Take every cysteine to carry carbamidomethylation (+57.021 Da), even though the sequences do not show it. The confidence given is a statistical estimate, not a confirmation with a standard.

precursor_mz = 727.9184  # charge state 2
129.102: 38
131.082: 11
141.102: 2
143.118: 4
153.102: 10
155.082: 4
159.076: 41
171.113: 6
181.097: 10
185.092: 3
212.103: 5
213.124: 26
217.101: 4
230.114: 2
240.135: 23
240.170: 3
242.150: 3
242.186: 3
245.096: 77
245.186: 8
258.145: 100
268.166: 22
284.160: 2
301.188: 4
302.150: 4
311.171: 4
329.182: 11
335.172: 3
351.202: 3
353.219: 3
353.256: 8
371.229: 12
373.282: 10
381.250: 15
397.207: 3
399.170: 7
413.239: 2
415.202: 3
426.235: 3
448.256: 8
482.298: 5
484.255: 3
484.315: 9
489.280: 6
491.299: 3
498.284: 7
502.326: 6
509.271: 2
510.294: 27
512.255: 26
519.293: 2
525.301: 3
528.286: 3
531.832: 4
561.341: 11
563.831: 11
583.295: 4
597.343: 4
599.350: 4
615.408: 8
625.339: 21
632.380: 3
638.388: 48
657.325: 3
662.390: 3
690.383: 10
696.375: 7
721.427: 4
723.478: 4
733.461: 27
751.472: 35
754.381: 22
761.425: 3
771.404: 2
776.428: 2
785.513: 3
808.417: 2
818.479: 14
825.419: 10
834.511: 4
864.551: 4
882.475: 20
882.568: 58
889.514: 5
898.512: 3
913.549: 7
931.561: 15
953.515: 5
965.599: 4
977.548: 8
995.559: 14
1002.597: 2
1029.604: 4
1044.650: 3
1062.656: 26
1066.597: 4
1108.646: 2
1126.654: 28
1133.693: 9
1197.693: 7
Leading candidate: SAVAPM[+15.9949]PGIIEKIL 99%
Mods: oxidation on M6
Theoretical neutral mass: 1453.8214 Da
Precursor error: +0.6 ppm
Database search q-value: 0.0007
Termini: one end was not made by the enzyme
Order not fixed by the main ion series: S1-A2, G8-I9
Assigned peaks: 258.145 b3, 882.568 y8, 638.388 int. PGIIEK, 159.076 b2, 1126.654 y10, 510.294 int. PGIIE, 512.255 int. PM[+15.9949]PGI, 1062.656 y10-CH4SO, 240.135 b3-H2O, 268.166 int. VAP, 625.339 int. PM[+15.9949]PGII, 381.250 int. PGII, 371.229 int. IEK, 131.082 a2, 563.831 y10++, 329.182 b4, 373.282 y3, 484.315 y4-H2O, 1133.693 y11-CH4SO, 245.186 y2, 615.408 y5, 399.170 int. PM[+15.9949]PG, 1197.693 y11, 502.326 y4, 889.514 b10-CH4SO, 953.515 b10, 301.188 a4, 599.350 y11++, 1029.604 y9, 311.171 b4-H2O, 965.599 y9-CH4SO, 531.832 y10-CH4SO++, 864.551 y8-H2O, 415.202 int. VAPM[+15.9949], 353.219 int. IEK-H2O, 785.513 y7, 426.235 b5, 242.150 int. AVA, 413.239 int. GIIE, 509.271 b6-CH4SO, 776.428 b9-CH4SO, 1108.646 y10-H2O

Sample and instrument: Origin (species): Caenorhabditis elegans. Experimental condition: strain: syp-4::ha(ie29); gfp::cosa-1(meIs8); genotype: HA-tagged SYP-4, GFP-tagged COSA-1; material: meiotic nuclei from germline; time: young adult (48 hours after L1); medium: peptone-enriched nematode growth medium with E. coli OP50; treatment: bait: anti-HA antibody (SYP-4::HA); extract: anti-HA immunoprecipitation, in-gel digestion. The protein sample was treated with chymotrypsin for digestion.